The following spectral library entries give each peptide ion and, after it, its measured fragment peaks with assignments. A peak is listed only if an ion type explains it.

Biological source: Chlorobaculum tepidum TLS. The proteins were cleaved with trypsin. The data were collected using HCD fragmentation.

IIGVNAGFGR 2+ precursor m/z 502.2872
890.48 ... 116 <y9>,
777.40 ... 1000 <y8>,
760.38 ... 32 <y8-NH3>,
720.38 ... 68 <y7>,
621.31 ... 231 <y6>,
604.28 ... 32 <y6-NH3>,
507.27 ... 73 <y5>,
436.23 ... 87 <y4>,
419.20 ... 10 <y4-NH3>,
379.21 ... 17 <y3>,
362.18 ... 21 <y3-NH3>,
284.20 ... 114 <b3>,
271.14 ... 20 <GVN internal>,
270.18 ... 14 <IGV internal>,
243.11 ... 13 <NAG internal>,
232.14 ... 22 <y2>,
227.18 ... 122 <b2>,
215.11 ... 15 <y2-NH3>,
199.18 ... 479 <a2>,
186.09 ... 17 <NA internal>
Reliability: 0.99

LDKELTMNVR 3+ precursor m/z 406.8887
862.44 ... 634 <y7>,
844.44 ... 239 <y7-H2O>,
733.40 ... 380 <y6>,
620.32 ... 458 <y5>,
519.27 ... 952 <y4>,
502.24 ... 92 <y4-NH3>,
486.26 ... 123 <b4>,
468.24 ... 151 <b4-H2O>,
458.26 ... 156 <a4>,
388.23 ... 1000 <y3>,
373.17 ... 246 <DKE internal>,
371.20 ... 278 <y3-NH3>,
355.16 ... 95 <DKE-H2O internal>,
347.14 ... 62 <TMN internal>,
274.19 ... 246 <y2>,
258.14 ... 218 <KE internal>,
257.16 ... 134 <y2-NH3>,
246.09 ... 147 <MN internal>,
244.13 ... 210 <DK internal>,
240.13 ... 139 <KE-H2O internal>,
229.12 ... 166 <b2>,
215.14 ... 76 <LT internal>,
214.12 ... 81 <NV internal>,
201.12 ... 205 <a2>,
197.13 ... 54 <LT-H2O internal>,
186.12 ... 215 <NV-CO internal>
Reliability: 0.99